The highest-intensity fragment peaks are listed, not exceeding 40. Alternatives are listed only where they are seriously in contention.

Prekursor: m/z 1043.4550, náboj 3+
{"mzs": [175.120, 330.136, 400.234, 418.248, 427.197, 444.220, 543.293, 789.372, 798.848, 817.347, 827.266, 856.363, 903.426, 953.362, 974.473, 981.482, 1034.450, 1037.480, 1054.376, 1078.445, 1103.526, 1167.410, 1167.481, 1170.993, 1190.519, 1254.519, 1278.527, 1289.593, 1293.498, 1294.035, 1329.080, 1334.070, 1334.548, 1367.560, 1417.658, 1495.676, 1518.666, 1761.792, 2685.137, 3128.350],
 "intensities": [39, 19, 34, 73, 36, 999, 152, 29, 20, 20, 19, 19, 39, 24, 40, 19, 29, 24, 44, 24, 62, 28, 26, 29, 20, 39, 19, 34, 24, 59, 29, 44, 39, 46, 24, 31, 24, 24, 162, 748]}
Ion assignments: y4 at 444.220, p at 3128.350, b23 at 2685.137, y5 at 543.293, y10 at 1103.526, b11 at 1367.560, b8 at 1054.376, y9 at 974.473, y8 at 903.426, b10 at 1254.519, y1 at 175.120, y4-NH3 at 427.197, y12 at 1289.593, b12 at 1495.676, b9 at 1167.481, y13 at 1417.658, y16 at 1761.792, y15++ at 817.347, y3-NH3 at 330.136, b5 at 827.266
Best match: TTDC[+305.0682]TGGILSIQTDQGEEANM[+15.9949]VVPGDR
How sure: 0.80
Other possibilities: -

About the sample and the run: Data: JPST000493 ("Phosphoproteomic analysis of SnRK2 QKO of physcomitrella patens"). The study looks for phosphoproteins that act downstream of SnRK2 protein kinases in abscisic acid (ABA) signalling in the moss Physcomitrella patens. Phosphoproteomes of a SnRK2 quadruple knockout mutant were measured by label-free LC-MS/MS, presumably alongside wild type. The sample: organism: Physcomitrella patens. For digestion, trypsin was used. Analysis was carried out on TripleTOF 5600.